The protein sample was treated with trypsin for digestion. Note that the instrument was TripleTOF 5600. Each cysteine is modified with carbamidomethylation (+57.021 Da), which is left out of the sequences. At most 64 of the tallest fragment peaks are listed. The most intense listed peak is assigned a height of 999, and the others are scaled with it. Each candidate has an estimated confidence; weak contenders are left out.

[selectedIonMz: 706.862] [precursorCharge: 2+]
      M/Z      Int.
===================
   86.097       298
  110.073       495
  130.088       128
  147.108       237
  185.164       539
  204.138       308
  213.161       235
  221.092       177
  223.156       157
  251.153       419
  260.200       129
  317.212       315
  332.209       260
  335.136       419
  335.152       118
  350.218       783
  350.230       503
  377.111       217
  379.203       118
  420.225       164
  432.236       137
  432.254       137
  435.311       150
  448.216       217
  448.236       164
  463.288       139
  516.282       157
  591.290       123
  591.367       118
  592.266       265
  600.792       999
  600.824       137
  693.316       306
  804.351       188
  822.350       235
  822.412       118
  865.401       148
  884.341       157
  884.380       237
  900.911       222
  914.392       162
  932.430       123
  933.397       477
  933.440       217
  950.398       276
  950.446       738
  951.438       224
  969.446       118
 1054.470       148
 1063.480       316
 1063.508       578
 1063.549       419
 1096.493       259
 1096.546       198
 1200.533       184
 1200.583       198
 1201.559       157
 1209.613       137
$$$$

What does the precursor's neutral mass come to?
1411.709 Da, obtained as 2 × (m/z − 1.00728).

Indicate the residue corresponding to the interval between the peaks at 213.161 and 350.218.
The interval measures 137.057 and matches histidine (H), residue mass 137.059.

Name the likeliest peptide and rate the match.
- IVHLQETCDLGK [very strong]

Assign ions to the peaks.
- 204.138: y2
- 317.212: y3
- 592.266: y5
- 693.316: y6
- 1063.508: y9
- 1200.583: y10
- 600.792: y10(2+)
- 213.161: b2
- 350.218: b3
- 591.367: b5
- 1096.493: b9
- 1209.613: b10
- 130.088: y1-NH3
- 804.351: y7-H2O
- 932.430: y8-H2O
- 933.397: y8-NH3
- 332.209: b3-H2O
- 185.164: a2
- 223.156: int HL-CO
- 251.153: int HL
- 377.111: int TCD
- 86.097: Imm-L/I
- 110.073: Imm-H

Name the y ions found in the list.
y2, y3, y5, y6, y9 and y10.

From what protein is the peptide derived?
Neurolysin, mitochondrial (NLN, Q9BYT8), residues 146 to 157.